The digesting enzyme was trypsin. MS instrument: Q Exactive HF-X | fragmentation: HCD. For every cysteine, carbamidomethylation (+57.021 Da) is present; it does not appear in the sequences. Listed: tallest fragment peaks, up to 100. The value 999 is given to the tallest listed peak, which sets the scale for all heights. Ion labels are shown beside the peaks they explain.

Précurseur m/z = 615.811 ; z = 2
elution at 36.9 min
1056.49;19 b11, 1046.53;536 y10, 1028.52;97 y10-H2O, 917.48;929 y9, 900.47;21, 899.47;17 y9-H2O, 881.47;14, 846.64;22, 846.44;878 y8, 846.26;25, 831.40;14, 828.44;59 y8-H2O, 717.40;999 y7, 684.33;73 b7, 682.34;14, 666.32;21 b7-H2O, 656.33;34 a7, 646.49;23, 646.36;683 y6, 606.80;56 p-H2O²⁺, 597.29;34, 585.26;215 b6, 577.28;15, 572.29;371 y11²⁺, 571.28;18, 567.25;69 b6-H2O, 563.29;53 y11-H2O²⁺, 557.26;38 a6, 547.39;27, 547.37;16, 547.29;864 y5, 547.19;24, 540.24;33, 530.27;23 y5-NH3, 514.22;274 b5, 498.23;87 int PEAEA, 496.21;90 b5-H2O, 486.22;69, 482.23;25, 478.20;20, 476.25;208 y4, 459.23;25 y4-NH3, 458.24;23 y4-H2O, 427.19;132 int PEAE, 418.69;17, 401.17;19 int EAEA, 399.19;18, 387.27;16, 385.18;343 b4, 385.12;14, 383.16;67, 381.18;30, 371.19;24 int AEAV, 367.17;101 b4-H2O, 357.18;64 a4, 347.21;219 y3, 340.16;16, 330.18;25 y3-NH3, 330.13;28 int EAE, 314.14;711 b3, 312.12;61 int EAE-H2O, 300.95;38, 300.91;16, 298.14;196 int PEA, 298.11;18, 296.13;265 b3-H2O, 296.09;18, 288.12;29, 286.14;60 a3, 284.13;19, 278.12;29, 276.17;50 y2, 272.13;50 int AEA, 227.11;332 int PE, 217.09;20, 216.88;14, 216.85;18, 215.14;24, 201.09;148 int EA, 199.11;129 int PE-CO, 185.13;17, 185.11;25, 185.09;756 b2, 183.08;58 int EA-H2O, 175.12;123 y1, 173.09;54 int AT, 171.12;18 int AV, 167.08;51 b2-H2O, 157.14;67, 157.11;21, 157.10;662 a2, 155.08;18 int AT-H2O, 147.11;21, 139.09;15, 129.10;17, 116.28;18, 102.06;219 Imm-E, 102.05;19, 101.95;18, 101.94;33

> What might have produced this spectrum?
1. SPEAEAVAEATR - 0.99

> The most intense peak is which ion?
m/z 717.40 corresponds to y7, i.e. the last 7 residues (AVAEATR), charge 1+.